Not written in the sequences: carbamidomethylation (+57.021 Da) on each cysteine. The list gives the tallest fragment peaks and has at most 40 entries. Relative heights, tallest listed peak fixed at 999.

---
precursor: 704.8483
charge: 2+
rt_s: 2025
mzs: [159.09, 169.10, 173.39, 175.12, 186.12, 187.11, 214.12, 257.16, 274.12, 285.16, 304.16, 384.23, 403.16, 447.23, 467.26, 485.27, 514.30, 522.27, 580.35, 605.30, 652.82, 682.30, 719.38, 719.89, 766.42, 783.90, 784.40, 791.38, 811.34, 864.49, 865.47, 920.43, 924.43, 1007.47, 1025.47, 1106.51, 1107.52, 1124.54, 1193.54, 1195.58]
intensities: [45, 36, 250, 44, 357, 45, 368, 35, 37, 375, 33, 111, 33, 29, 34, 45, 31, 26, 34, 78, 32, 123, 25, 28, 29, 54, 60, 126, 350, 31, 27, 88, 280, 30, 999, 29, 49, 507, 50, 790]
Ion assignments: y1 = 175.12; y2 = 304.16; y4 = 522.27; y5 = 682.30; y6 = 811.34; y7 = 924.43; y8 = 1025.47; y9 = 1124.54; y10 = 1195.58; b2 = 214.12; b3 = 285.16; b4 = 384.23; b5 = 485.27; y8-18 = 1007.47; y9-17 = 1107.52; b5-18 = 467.26; b6-18 = 580.35; a2 = 186.12; a3 = 257.16
Sequences that fit:
  NVAVTIECFAER	0.99
Modifications: only the fixed ones
Molecular formula: C60H97N17O20S
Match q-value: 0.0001
Protein match: Benzoate--CoA ligase (bclA, A0A0D8FXU4)
Species: Ferrimicrobium acidiphilum
Observed mass: 1407.682 Da
Order not shown by the fragments: N1-V2, F9-A10

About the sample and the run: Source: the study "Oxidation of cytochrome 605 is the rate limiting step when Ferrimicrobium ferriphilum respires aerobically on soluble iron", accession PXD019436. The sample analysed here came from Ferrimicrobium acidiphilum DSM 19497. Recorded for this sample: run type: fraction series; strain: DSM 19497; material: cells; fraction: basic reverse phase fraction 08. The proteins underwent trypsin digestion. Instrument: Orbitrap Fusion (fragmentation by HCD).